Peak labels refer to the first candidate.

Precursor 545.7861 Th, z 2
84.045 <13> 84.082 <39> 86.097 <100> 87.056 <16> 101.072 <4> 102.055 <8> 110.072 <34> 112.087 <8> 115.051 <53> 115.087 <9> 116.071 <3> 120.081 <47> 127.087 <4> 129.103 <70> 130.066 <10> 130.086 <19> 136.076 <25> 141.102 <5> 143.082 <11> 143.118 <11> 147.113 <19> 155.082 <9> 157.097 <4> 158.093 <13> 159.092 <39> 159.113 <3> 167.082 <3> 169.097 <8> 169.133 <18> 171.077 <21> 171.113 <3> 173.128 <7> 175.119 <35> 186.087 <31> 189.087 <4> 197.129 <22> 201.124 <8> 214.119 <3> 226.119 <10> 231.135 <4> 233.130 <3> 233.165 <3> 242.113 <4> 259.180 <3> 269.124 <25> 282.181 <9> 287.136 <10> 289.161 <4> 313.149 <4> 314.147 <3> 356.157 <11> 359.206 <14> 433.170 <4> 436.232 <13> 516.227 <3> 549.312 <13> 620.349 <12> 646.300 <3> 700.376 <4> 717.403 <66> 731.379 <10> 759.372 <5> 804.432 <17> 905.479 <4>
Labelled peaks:
y1	175.119
y2	289.161
y3	436.232
y4	549.312
y5	620.349
y6	717.403
y6(2+)	359.206
y7	804.432
y8	905.479
b1	115.051
b2	186.087
b3	287.136
y6-NH3	700.376
b3-H2O	269.124
b4-H2O	356.157
a1	87.056
a2	158.093
int PA-CO	141.102
int PA	169.097
int TS-H2O	171.077
int TS	189.087
int PAL	282.181
immonium L/I	86.097
immonium R-NH3	112.087
immonium F	120.081
Hits:
1. [Carbamyl]-AATSPALFNR 99%
Modified residues: carbamylation on the N-terminus | Formula: C47H75N15O15 | Theoretical neutral mass: 1089.5567 Da | Precursor error: +0.9 ppm | Share of listed intensity explained: 54% | Protein: Cytoplasmic dynein 1 heavy chain 1 (DYNC1H1, Q14204) | Residues: 3079-3088 | Observed mass: 1089.558 Da

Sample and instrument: Organism(s): Homo sapiens. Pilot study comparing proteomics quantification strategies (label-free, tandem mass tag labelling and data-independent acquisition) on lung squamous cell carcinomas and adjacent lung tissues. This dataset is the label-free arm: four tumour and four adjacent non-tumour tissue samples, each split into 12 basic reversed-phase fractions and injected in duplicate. Recorded for this sample: material: lung tissue; clinical group: lung squamous cell carcinoma tumor; method: label-free LC-MS/MS, Q Exactive, basic reversed-phase fractionation; fraction: bRPLC fraction 03. Digestion protease: trypsin. Which fragmentation method? HCD.